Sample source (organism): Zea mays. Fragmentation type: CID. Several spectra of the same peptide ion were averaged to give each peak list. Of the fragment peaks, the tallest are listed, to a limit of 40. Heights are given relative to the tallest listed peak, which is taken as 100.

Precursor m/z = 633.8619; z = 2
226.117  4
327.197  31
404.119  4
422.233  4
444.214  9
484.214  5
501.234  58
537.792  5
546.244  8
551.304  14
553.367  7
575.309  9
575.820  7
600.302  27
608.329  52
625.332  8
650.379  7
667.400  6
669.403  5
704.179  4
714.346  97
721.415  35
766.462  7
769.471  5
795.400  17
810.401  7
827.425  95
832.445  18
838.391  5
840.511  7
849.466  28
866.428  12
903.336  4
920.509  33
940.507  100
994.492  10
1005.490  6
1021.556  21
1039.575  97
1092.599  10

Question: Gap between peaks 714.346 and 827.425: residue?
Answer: Here the gap is 113.079, a match for leucine or isoleucine (L/I) with its residue mass of 113.084.

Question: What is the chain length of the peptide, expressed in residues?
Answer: Number of residues: 12.

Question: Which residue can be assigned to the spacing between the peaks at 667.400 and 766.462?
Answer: The peaks are 99.062 apart, matching valine (V) with residue mass 99.068.

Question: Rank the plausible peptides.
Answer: VQVLLNVGGPDR
ID confidence: 99%

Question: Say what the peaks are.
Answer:
940.507 → y9+
1039.575 → y10+
714.346 → y7+
827.425 → y8+
501.234 → y5+
327.197 → b3+
600.302 → y6+
1021.556 → y10-H2O+
1092.599 → b11+
444.214 → y4+
575.309 → y11-H2O++
625.332 → prec-NH3++
766.462 → b7+
810.401 → y8-NH3+
553.367 → b5+
650.379 → b6-NH3+
575.820 → y11-H2O++ iso1
667.400 → b6+
484.214 → y5-NH3+